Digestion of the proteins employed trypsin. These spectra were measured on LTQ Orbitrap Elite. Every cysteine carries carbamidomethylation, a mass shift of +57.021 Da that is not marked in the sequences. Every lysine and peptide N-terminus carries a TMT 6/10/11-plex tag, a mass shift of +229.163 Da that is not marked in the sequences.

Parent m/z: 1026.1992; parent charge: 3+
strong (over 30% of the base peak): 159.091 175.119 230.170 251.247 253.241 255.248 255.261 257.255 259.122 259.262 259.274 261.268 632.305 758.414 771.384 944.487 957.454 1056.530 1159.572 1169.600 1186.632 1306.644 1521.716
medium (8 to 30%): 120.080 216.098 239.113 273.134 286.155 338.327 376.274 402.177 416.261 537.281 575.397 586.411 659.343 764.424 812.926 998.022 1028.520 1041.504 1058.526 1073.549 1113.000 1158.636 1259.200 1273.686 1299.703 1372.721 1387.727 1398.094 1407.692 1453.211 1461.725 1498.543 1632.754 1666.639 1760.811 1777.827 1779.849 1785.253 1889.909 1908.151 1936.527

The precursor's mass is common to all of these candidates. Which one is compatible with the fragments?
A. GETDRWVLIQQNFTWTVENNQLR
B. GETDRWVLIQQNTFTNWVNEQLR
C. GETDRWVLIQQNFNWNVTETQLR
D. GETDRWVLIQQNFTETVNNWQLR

Answer B: GETDRWVLIQQNTFTNWVNEQLR.

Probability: 0.99
Marked peaks: 175.119 y1 | 416.261 y3 | 659.343 y5 | 758.414 y6 | 944.487 y7 | 1058.526 y8 | 1159.572 y9 | 1306.644 y10 | 1407.692 y11 | 1521.716 y12 | 1777.827 y14 | 632.305 b4 | 1073.549 b7 | 537.281 b7++ | 1186.632 b8 | 1299.703 b9 | 1041.504 y8-NH3 | 1632.754 y13-NH3 | 1760.811 y14-NH3 | 771.384 b5-NH3 | 957.454 b6-NH3 | 1056.530 b7-NH3 | 1169.600 b8-NH3 | 1158.636 a8 | 216.098 internal-NT | 286.155 internal-WV | 402.177 internal-TNW | 120.080 F immonium | 159.091 W immonium | 230.170 tag ion